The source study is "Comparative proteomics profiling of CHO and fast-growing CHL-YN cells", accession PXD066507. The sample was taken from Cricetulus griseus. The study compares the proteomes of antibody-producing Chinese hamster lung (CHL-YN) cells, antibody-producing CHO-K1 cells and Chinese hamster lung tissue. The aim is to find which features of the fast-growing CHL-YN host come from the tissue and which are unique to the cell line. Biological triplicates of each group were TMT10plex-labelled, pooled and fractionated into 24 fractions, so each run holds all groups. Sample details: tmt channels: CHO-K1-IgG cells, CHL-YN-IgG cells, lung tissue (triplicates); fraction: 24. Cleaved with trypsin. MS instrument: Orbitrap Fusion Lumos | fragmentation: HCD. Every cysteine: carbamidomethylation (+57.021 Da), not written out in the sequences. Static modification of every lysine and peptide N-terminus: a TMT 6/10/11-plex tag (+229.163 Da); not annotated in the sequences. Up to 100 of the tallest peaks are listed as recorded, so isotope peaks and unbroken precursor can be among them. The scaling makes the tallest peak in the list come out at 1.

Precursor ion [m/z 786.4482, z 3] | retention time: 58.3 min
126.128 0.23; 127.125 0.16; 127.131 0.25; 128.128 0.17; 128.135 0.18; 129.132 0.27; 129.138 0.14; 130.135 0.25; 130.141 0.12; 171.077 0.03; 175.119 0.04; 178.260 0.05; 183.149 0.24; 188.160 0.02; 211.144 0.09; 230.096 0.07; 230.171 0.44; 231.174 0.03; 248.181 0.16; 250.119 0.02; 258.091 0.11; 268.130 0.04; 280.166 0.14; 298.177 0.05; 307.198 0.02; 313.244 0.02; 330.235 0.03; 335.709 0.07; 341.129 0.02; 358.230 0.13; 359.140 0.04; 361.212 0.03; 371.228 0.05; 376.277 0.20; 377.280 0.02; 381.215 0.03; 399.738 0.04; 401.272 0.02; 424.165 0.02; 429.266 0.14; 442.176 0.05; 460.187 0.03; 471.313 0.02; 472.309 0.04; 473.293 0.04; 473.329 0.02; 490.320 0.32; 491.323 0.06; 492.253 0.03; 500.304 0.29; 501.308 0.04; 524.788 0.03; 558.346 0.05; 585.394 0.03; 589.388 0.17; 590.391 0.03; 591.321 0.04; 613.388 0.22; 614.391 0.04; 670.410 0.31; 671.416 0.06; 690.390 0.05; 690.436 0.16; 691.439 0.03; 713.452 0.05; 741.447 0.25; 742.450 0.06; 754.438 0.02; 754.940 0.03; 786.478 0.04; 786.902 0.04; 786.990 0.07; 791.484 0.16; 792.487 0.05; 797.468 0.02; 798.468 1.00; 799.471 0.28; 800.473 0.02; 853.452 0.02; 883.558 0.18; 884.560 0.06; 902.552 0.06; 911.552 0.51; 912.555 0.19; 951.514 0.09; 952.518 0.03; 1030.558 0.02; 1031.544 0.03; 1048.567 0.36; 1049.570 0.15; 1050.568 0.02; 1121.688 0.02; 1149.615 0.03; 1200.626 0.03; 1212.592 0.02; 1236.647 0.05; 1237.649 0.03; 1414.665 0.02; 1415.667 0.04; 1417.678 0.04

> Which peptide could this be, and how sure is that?
QAALGAGLPISTPCTTVNK, confident

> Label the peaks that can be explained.
126.128 tag reporter; 127.125 tag reporter; 127.131 tag reporter; 128.128 tag reporter; 128.135 tag reporter; 129.132 tag reporter; 129.138 tag reporter; 130.135 tag reporter; 130.141 tag reporter; 183.149 internal-LP-CO; 211.144 internal-LP; 230.096 internal-PC-CO; 230.171 whole tag; 231.174 whole tag M+1; 258.091 internal-PC; 280.166 internal-PIS-H2O; 298.177 internal-PIS; 330.235 a1; 341.129 internal-TPC-H2O; 358.230 b1; 359.140 internal-TPC; 376.277 y1; 377.280 y1 M+1; 401.272 a2; 429.266 b2; 460.187 internal-TPCT; 472.309 a3; 473.293 y2-NH3; 490.320 y2; 491.323 y2 M+1; 500.304 b3; 501.308 b3 M+1; 524.788 y7 2+; 585.394 a4; 589.388 y3; 590.391 y3 M+1; 613.388 b4; 614.391 b4 M+1; 670.410 b5; 671.416 b5 M+1; 690.436 y4; 691.439 y4 M+1; 713.452 a6; 741.447 b6; 742.450 b6 M+1; 791.484 y5; 792.487 y5 M+1; 798.468 b7; 799.471 b7 M+1; 800.473 b7 M+2; 883.558 a8; 884.560 a8 M+1; 911.552 b8; 912.555 b8 M+1; 951.514 y6; 952.518 y6 M+1; 1030.558 y7-H2O; 1031.544 y7-NH3; 1048.567 y7; 1049.570 y7 M+1; 1050.568 y7 M+2; 1121.688 b10; 1149.615 y8; 1236.647 y9; 1237.649 y9 M+1